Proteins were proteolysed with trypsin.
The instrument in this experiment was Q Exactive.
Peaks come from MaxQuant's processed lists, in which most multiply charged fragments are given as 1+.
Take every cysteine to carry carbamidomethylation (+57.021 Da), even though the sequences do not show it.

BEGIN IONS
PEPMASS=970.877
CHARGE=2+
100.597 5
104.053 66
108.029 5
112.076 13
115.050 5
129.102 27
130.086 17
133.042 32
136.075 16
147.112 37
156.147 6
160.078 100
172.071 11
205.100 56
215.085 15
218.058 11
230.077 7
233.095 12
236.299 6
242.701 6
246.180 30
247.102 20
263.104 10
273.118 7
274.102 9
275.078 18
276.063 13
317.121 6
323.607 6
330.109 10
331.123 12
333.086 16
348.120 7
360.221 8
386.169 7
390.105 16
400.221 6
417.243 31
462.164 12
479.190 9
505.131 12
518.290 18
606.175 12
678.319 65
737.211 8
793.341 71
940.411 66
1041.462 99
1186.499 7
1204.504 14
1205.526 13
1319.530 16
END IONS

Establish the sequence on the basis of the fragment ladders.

The neutral mass of the precursor (m/z 970.877, 2+) is 1939.739 Da.

The y series goes from the C-terminus, and its starting value is water plus a proton (19.018):
y1 147.112: +128.094 = K
y2 246.180: +99.068 = V
y3 360.221: +114.041 = N
y4 417.243: +57.022 = G
y5 518.290: +101.047 = T
y6 678.319: +160.029 = C(+57.02)
y7 793.341: +115.022 = D
y8 940.411: +147.070 = F
y9 1041.462: +101.051 = T
How far from the last y ion to MH+? 899.28 = a stretch that the mass alone does not identify

b fragments, read from the N-terminus, starting with one proton (1.007):
b2 233.095: +232.088 = possibly M + T
b3 348.120: +115.025 = D
b? 462.164: +114.044 = a mass that would fit N, or G + G
b? 737.211: +275.047 = possibly C(+57.02) + D

Between the cleavages of b 737.211 and y 1041.462, by the precursor mass: 163.08 = Y

Combined: [232.088 Da]D[114.044 Da][275.047 Da]YTFDCTGNVK. These steps give only the mass of each gap.

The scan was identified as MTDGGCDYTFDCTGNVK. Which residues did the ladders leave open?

- MT: calculated 232.088, observed 232.088
- GG: calculated 114.043, observed 114.044
- C(cam)D: calculated 275.058, observed 275.047
Its calculated mass is 1939.739 Da, and the precursor gives 1939.739.

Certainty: 99%
Peak identities:
| m/z | ion |
|---|---|
| 104.053 | immonium M |
| 115.050 | int(GG) |
| 129.102 | y1-H2O |
| 130.086 | y1-NH3 |
| 133.042 | immonium C(cam) |
| 136.075 | immonium Y |
| 147.112 | y1 |
| 172.071 | int(GN) |
| 205.100 | a2 |
| 215.085 | b2-H2O |
| 218.058 | int(GC) |
| 230.077 | int(DGG) |
| 233.095 | b2 |
| 246.180 | y2 |
| 273.118 | int(TGN) |
| 274.102 | int(TDG) |
| 275.078 | int(GGC) |
| 276.063 | int(CD) |
| 330.109 | b3-H2O |
| 331.123 | int(TDGG) |
| 333.086 | int(GCD) |
| 348.120 | b3 |
| 360.221 | y3 |
| 390.105 | int(DGGC) |
| 400.221 | y4-NH3 |
| 417.243 | y4 |
| 462.164 | b5 |
| 518.290 | y5 |
| 678.319 | y6 |
| 737.211 | b7 |
| 793.341 | y7 |
| 940.411 | y8 |
| 1041.462 | y9 |
| 1186.499 | y10-H2O |